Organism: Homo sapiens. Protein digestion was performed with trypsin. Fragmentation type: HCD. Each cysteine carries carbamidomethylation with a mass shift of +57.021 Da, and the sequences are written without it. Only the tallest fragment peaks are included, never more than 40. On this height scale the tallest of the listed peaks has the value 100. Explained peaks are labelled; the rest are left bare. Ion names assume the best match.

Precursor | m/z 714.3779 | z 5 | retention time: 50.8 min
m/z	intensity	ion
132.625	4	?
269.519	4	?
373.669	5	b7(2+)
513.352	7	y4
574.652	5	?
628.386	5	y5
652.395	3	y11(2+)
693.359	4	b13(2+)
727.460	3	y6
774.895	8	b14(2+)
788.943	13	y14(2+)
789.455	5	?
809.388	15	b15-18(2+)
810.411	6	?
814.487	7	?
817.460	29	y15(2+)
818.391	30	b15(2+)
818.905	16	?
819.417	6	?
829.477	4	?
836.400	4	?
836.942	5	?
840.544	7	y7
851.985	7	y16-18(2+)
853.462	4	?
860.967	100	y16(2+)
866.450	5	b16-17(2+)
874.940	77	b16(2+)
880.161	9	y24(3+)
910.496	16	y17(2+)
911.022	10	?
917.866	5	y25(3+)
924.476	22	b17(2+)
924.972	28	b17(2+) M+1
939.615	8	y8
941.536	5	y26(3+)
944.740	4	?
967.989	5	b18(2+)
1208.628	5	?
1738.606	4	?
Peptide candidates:
#1 NARAM[+15.9949]ADALLERGYSLVSGGTDNHLVLVDLRPK 90%
PTMs: oxidation on M5
Molecular formula: C153H255N47O49S
Calculated monoisotopic mass: 3566.8627 Da
Matched intensity: 82%
Protein match: Serine hydroxymethyltransferase, mitochondrial (SHMT2, P34897)
Protein positions: 357-389